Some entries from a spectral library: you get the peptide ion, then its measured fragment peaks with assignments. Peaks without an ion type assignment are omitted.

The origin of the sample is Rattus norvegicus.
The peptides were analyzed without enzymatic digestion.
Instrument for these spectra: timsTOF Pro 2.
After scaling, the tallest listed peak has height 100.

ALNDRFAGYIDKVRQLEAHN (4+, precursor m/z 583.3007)
341.148 1 y3
570.282 4 b5
579.041 4 p-NH3++++
579.289 10 p-NH3++++ 13C
716.026 3 y18+++
807.435 3 y14++
845.409 5 b8
966.524 2 y8
1008.488 7 b9
1094.584 7 y9
1192.584 4 y10-NH3
1209.619 24 y10
1322.693 5 y11
1542.772 7 y13
2061.068 2 b18
2146.061 100 y18
2259.141 25 y19
Posterior probability: 0.99